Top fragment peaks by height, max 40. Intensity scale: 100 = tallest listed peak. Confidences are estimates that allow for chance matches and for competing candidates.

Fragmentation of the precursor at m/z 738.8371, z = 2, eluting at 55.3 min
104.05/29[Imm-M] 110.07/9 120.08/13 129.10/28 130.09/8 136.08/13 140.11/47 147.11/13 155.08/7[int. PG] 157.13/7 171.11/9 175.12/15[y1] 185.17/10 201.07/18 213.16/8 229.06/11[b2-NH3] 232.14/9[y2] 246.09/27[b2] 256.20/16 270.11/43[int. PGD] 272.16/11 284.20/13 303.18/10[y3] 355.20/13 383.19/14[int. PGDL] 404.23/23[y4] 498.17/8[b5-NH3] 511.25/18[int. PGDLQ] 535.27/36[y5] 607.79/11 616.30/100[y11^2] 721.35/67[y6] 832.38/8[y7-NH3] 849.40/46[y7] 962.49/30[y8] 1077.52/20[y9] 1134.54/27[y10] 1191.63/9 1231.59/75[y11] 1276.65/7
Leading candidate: MNPGDLQWMTAGR
Match confidence: 99%
Formula: C62H97N19O19S2
Theoretical neutral mass: 1475.6650 Da
Bond coverage: 11 of 12
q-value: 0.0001
Source protein: Pirin (PIR, O00625)
Position in protein: 85-97
Species: Homo sapiens
Precursor neutral mass: 1475.660 Da
Order taken from the database: M1-N2

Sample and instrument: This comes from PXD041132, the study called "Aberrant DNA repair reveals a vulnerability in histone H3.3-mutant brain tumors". The origin of the sample is Homo sapiens. The sample: strain: U2OS; material: cells (histone gel bands from total extract). The proteins had been digested by trypsin. Instrument: Q Exactive HF (fragmentation by HCD).